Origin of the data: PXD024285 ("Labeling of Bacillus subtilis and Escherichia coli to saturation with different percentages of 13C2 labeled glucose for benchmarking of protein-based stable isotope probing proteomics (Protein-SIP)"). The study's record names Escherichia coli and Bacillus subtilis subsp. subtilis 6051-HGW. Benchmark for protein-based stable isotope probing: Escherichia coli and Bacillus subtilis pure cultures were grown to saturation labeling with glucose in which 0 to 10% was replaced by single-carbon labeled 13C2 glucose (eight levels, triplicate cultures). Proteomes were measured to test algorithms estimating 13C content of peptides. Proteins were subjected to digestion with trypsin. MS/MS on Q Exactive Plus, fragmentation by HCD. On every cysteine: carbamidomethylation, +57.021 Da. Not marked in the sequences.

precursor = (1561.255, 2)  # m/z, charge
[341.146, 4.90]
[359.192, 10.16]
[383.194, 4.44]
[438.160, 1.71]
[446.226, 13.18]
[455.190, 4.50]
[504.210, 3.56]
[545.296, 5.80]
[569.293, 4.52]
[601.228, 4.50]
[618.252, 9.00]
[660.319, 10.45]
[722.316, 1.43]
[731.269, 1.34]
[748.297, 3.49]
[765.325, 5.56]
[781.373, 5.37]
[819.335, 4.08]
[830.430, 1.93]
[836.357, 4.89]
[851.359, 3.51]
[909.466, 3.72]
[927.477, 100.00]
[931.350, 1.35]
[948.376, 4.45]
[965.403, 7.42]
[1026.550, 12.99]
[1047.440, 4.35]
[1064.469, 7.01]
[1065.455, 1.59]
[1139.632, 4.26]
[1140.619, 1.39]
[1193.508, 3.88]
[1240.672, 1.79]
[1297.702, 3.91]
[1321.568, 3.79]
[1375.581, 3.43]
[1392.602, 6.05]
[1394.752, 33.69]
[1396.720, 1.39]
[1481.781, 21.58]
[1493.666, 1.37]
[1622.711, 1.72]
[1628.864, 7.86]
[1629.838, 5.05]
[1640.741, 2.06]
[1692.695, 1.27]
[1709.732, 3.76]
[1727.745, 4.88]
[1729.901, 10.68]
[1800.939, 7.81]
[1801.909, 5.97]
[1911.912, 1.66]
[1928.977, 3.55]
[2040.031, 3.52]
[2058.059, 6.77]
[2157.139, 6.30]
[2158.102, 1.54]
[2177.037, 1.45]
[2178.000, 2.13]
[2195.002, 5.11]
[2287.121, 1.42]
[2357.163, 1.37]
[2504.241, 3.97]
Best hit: NPENYFAEVEQATFSPGTLVPGIDVSPDK
Chance of being right: 99%
Other possibilities: none in contention
Modified residues: none | Theoretical neutral mass: 3120.4928 Da | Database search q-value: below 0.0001 | Protein match: Vegetative catalase (katA, P26901) | Protein positions: 300-328 | Taxon: Bacillus subtilis | Residues whose order the peaks leave open: N1-E3, G22-I23, P27-K29
Explained peaks: 359.192 (y3) | 446.226 (y4) | 545.296 (y5) | 660.319 (y6) | 830.430 (y8) | 927.477 (y9) | 1026.550 (y10) | 1139.632 (y11) | 1240.672 (y12) | 1297.702 (y13) | 1394.752 (y14) | 1481.781 (y15) | 1628.864 (y16) | 1729.901 (y17) | 1800.939 (y18) | 1928.977 (y19) | 2058.059 (y20) | 2157.139 (y21) | 2357.163 (y23) | 2504.241 (y24) | 341.146 (b3) | 455.190 (b4) | 618.252 (b5) | 765.325 (b6) | 836.357 (b7) | 965.403 (b8) | 1064.469 (b9) | 1193.508 (b10) | 1321.568 (b11) | 1392.602 (b12) | 1493.666 (b13) | 1640.741 (b14) | 1727.745 (b15) | 2195.002 (b20) | 909.466 (y9-H2O) | 2040.031 (y20-H2O) | 438.160 (b4-NH3) | 601.228 (b5-NH3) | 748.297 (b6-NH3) | 819.335 (b7-NH3) | 948.376 (b8-NH3) | 1047.440 (b9-NH3) | 1375.581 (b12-NH3) | 1622.711 (b14-H2O) | 1709.732 (b15-H2O) | 2177.037 (b20-H2O) | 2178.000 (b20-NH3) | 383.194 (int(PGID)) | 504.210 (int(PENY)) | 569.293 (int(PGIDVS)) | 722.316 (int(PENYFA))